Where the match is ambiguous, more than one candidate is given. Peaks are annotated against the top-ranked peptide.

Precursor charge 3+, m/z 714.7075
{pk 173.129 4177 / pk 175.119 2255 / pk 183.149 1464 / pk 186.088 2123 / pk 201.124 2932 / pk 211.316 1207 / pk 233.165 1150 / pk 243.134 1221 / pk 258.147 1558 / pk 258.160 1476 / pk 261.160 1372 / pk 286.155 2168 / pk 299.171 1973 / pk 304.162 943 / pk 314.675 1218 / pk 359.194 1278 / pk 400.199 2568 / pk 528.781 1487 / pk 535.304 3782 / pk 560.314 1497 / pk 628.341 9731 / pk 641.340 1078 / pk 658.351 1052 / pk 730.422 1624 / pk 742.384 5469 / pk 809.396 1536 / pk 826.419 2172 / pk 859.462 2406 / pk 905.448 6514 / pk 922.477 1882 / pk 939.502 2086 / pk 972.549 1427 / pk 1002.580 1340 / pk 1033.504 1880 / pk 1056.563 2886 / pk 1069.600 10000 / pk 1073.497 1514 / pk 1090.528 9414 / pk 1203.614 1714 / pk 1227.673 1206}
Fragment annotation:
628.341 → y5
1090.528 → y9
905.448 → y7
742.384 → y6
400.199 → b3
175.119 → y1
826.419 → b7
286.155 → b2
186.088 → internal-QG
939.502 → b8
299.171 → internal-LQG
922.477 → b8-NH3
1033.504 → y8
1203.614 → y10
809.396 → b7-NH3
1073.497 → y9-NH3
258.160 → a2
243.134 → internal-LE
314.675 → y5^2
641.340 → b5
304.162 → y2
Putative peptide: VWNLQGQLLGQYNPNLER
How sure: 99%
Elemental formula: C96H148N28O28 | Theoretical neutral mass: 2141.1018 Da | Explained intensity: 58% | From protein: Uncharacterized WD repeat-containing protein slr1410 (slr1410, P73595) | Organism: Synechocystis sp.

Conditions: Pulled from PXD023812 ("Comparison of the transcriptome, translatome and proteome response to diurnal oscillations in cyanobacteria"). The sample was sourced from Synechocystis sp. PCC 6803 substr. GT-I. Sample details: strain: PCC 6803 substrain GT-I; material: cells; medium: BG-11; setting: turbidostat photobioreactor, artificial day-night light regime, 7% CO2. For digestion, trypsin was used. The instrument was Q Exactive HF, and the fragmentation method was HCD.